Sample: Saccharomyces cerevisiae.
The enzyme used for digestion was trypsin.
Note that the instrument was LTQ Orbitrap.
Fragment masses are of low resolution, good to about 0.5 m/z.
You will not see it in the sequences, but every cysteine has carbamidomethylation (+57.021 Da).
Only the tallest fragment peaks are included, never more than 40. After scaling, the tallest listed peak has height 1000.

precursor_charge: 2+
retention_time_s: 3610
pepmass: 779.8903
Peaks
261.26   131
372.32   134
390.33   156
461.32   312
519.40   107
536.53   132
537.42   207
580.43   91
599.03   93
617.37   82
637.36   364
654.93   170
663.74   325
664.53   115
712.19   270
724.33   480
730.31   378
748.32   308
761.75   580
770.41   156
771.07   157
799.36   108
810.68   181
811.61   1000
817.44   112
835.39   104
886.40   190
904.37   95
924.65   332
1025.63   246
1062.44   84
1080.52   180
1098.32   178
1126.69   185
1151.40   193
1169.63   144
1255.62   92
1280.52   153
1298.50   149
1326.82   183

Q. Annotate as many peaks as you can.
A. y5+ (580.43) | y6+ (637.36) | y7+ (724.33) | y8+ (811.61) | y9+ (924.65) | y10+ (1025.63) | y11+ (1126.69) | y12+ (1255.62) | y13+ (1326.82) | y13++ (663.74) | b7+ (748.32) | b8+ (835.39) | y13-H2O++ (654.93) | b6-H2O+ (617.37) | b7-H2O+ (730.31) | b8-H2O+ (817.44) | b9-H2O+ (904.37) | precursor-H2O++ (771.07)

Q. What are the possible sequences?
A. TMAETTISSGLAENK(+6.02)
Certainty: firm